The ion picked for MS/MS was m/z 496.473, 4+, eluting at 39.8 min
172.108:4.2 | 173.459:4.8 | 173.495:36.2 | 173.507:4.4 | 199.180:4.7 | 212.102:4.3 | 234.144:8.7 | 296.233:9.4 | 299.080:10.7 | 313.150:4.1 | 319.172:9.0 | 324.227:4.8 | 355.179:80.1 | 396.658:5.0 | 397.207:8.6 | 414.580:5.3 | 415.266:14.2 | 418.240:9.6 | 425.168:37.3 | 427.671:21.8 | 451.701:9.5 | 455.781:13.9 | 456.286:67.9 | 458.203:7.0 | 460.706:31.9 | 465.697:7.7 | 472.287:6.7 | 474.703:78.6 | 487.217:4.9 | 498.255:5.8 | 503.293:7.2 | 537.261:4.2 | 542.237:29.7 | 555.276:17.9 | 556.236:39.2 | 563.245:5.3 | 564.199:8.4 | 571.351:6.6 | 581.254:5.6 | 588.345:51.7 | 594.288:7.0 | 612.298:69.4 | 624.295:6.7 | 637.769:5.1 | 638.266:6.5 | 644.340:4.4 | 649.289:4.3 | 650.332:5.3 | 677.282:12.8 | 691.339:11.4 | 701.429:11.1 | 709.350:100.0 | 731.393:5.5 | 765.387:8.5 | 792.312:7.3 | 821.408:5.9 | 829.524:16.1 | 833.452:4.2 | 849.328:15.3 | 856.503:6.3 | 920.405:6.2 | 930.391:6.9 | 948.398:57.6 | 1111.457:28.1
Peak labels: y2 (234.14) | y3 (397.21) | y4 (498.26) | y5 (555.28) | y6 (612.30) | y7 (709.35) | y7++ (355.18) | b2 (299.08) | b5 (564.20) | b6 (677.28) | b7 (792.31) | b7++ (396.66) | b8 (849.33) | b8++ (425.17) | b9 (948.40) | b9++ (474.70) | b10 (1111.46) | b10++ (556.24) | b11++ (637.77) | y5-H2O (537.26) | y6-H2O (594.29) | y7-H2O (691.34) | b9-H2O (930.39) | b9-H2O++ (465.70) | a6 (649.29) | a9 (920.41) | int(PGG) (212.10) | int(PGGT) (313.15) | int(PGGTYS) (563.25) | b11++ 13C (638.27)
Top candidate: C[Carboxymethyl]HAGHLN[Deamidated]GVYYPGGTYSK 99%
Modified residues: carboxymethylation on C1 and deamidation on N7
Calculated monoisotopic mass: 1981.8629 Da
Bonds covered: 13 of 17
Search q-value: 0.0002
Organism: Sus scrofa
Observed mass: 1981.863 Da
Residues the ladder does not order: C1-H2, A3-H5, S17-K18

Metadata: The sample under study is from Sus scrofa. The protein sample was treated with trypsin for digestion. The measurements were made on Orbitrap Fusion.